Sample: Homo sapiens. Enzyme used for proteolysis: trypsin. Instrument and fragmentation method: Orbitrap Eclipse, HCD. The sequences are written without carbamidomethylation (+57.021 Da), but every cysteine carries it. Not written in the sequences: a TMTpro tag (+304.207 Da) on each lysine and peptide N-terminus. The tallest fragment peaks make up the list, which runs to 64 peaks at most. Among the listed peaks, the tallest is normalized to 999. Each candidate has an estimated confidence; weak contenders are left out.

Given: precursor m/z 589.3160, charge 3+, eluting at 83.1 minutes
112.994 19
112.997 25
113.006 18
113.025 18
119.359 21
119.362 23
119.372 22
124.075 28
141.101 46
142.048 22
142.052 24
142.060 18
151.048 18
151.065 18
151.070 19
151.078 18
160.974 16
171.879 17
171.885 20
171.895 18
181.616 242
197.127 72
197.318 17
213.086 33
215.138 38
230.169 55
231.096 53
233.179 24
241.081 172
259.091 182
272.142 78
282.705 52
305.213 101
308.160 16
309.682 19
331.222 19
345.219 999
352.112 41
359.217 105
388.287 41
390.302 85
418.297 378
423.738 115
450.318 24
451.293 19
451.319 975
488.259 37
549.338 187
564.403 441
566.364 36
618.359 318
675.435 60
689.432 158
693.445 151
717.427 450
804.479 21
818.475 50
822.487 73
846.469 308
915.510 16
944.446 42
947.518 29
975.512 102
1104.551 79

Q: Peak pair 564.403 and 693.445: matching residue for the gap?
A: They sit 129.042 apart, and that matches glutamate (E) (residue mass 129.043).

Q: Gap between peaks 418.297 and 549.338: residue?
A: The distance between the peaks is 131.041, which fits the residue mass of methionine (M), 131.040.

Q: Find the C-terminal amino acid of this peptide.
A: K = lysine.

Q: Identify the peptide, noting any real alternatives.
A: LMS[Phospho]VEEELK - 99%

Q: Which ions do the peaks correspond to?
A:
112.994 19 none
112.997 25 none
113.006 18 none
113.025 18 none
119.359 21 none
119.362 23 none
119.372 22 none
124.075 28 none
141.101 46 none
142.048 22 none
142.052 24 none
142.060 18 none
151.048 18 none
151.065 18 none
151.070 19 none
151.078 18 none
160.974 16 none
171.879 17 none
171.885 20 none
171.895 18 none
181.616 242 none
197.127 72 none
197.318 17 none
213.086 33 none
215.138 38 none
230.169 55 none
231.096 53 internal EE-CO
233.179 24 none
241.081 172 internal EE-H2O
259.091 182 internal EE
272.142 78 none
282.705 52 y2^2+
305.213 101 cleaved tag
308.160 16 none
309.682 19 none
331.222 19 none
345.219 999 none
352.112 41 none
359.217 105 none
388.287 41 none
390.302 85 a1
418.297 378 b1
423.738 115 none
450.318 24 none
451.293 19 none
451.319 975 y1
488.259 37 none
549.338 187 b2
564.403 441 y2
566.364 36 none
618.359 318 b3-H3PO4
675.435 60 y3-H2O
689.432 158 none
693.445 151 y3
717.427 450 b4-H3PO4
804.479 21 y4-H2O
818.475 50 none
822.487 73 y4
846.469 308 b5-H3PO4
915.510 16 none
944.446 42 b5
947.518 29 none
975.512 102 b6-H3PO4
1104.551 79 b7-H3PO4

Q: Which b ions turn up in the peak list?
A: b1, b2 and b5.

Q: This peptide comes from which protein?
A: Disabled homolog 2-interacting protein (DAB2IP, Q5VWQ8), residues 1106 to 1114.

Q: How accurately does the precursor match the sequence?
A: Computed m/z 589.3149, giving +1.8 ppm error.